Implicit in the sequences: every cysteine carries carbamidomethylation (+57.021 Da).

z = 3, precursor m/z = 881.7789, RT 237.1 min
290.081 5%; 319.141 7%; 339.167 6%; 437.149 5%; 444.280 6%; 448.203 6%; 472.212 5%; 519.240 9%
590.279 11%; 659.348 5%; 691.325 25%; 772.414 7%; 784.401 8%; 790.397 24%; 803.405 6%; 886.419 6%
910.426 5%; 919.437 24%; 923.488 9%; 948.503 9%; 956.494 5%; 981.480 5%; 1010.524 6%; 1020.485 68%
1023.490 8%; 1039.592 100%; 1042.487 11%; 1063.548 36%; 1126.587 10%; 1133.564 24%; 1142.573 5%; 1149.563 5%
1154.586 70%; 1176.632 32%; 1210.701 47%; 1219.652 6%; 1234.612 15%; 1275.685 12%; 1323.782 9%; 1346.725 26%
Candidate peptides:
- GSSPVTIHDFLPSATLTEVTAAADDK, probability 0.90
Elemental formula: C115H183N29O42
Share of listed intensity explained: 43%
Cleavages seen: 10 of 25
Protein's organism: Toxoplasma gondii
Residues whose order the peaks leave open: G1-L11, P12-A14, A23-K26
Peaks accounted for:
1154.586,b(11)
1020.485,y(10)
691.325,y(7)
1133.564,y(11)
790.397,y(8)
919.437,y(9)
1234.612,y(12)
590.279,y(6)
1126.587,a(11)
519.240,y(5)
1023.490,b(10)-H2O
448.203,y(4)

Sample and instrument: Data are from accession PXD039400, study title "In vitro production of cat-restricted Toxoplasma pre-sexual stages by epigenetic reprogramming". Organisms in this study: Homo sapiens and Toxoplasma gondii RH. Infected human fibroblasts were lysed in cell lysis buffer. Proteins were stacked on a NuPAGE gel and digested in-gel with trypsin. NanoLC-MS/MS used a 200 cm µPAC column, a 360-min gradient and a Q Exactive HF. Sample details: strain: RH AP2XII-1 mAID / AP2XI-2 mAID; material: infected human foreskin fibroblast cells; genotype: AP2XII-1 and AP2XI-2 conditional double knockdown (auxin-inducible degron); treatment: indole-3-acetic acid (AP2 depletion); time: 48 h; medium: DMEM with 10% fetal bovine serum. The protease used was trypsin. Spectra from Q Exactive HF.